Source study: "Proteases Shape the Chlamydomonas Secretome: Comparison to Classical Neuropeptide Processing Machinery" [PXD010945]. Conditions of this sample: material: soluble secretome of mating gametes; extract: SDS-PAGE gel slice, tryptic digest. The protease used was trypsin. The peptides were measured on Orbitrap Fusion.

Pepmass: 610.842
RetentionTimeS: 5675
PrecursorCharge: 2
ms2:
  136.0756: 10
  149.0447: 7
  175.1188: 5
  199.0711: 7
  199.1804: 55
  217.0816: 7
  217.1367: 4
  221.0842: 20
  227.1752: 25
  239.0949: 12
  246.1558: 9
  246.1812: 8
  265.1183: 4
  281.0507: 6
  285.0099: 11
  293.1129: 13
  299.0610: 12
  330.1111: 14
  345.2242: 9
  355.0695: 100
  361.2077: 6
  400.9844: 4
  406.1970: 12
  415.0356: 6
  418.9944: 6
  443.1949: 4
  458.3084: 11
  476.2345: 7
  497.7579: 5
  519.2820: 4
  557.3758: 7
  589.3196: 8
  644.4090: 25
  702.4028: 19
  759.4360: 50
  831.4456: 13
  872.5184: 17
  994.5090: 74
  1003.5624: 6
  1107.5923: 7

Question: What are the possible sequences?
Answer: IIYELIDDVK, 99%

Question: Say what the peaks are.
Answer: [(994.5090, "y8"), (199.1804, "a2"), (227.1752, "b2"), (702.4028, "y6"), (831.4456, "y7"), (406.1970, "int IYE"), (136.0756, "immonium Y"), (246.1812, "y2"), (589.3196, "y5"), (1107.5923, "y9"), (476.2345, "y4"), (361.2077, "y3"), (497.7579, "y8++"), (519.2820, "b4")]

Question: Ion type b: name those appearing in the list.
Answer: b2 and b4.